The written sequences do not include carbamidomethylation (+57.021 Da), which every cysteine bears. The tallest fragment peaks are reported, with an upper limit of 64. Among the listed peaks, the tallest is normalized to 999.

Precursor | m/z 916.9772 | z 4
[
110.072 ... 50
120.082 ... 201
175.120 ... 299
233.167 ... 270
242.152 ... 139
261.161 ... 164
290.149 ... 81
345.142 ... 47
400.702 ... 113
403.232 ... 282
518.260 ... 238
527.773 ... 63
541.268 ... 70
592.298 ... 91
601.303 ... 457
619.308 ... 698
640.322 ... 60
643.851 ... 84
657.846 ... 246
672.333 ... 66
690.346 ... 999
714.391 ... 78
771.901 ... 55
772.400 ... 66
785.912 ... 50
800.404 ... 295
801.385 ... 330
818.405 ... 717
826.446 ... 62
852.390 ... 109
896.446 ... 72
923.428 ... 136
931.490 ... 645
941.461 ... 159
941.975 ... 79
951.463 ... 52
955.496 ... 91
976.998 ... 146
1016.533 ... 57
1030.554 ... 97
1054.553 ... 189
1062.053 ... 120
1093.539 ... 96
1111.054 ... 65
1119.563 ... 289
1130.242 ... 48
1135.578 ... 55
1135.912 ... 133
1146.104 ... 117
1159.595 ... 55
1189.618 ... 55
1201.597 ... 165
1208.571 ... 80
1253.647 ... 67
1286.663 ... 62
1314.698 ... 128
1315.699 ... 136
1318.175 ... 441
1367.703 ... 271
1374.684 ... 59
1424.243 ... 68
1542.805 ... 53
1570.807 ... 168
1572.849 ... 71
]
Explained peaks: [(175.120, "y1 +R"), (290.149, "y2 +D"), (403.232, "y3 +I"), (518.260, "y4 +D"), (619.308, "y5 +T"), (690.346, "y6 +A"), (818.405, "y7 +Q"), (931.490, "y8 +L"), (1030.554, "y9 +V"), (1159.595, "y10 +E"), (1374.684, "y12 +SQ"), (1570.807, "y14 +PV"), (785.912, "y14++"), (941.461, "y17++ +SSH"), (976.998, "y18++ +A"), (1062.053, "y20++ +GL"), (1119.563, "y21++ +D"), (1135.578, "y31+++"), (261.161, "b2 +FL"), (826.446, "b7"), (955.496, "b8 +E"), (1054.553, "b9 +V"), (1201.597, "b10 +M(+15.99)"), (601.303, "b10++"), (1314.698, "b11 +L"), (657.846, "b11++"), (714.391, "b12++ +L"), (1542.805, "b13 +D"), (771.901, "b13++"), (800.404, "b14++ +G"), (1146.104, "b21++"), (1189.618, "b22++ +S"), (1253.647, "b23++ +Q"), (1318.175, "b24++ +E"), (1367.703, "b25++ +V"), (1424.243, "b26++ +L"), (672.333, "y6-H2O"), (801.385, "y7-NH3"), (400.702, "y7-H2O++"), (1111.054, "y21-NH3++"), (592.298, "b10-H2O++"), (233.167, "a2"), (242.152, "internal-LQ"), (345.142, "internal-SQE"), (541.268, "internal-PVSQE"), (110.072, "imm(H)"), (120.082, "imm(F)"), (772.400, "b13++ 13C"), (1135.912, "y31+++ 13C"), (1315.699, "b11 13C")]
Peptide call: FLTDVLHEVM(+15.99)LLDGLASSHPVSQEVLQATDIDR [almost certain, 99%]
Bonds covered: 24 of 32 | Organism: Homo sapiens

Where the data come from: The sample is from Homo sapiens. Proteolysis: trypsin. Fragmentation by HCD.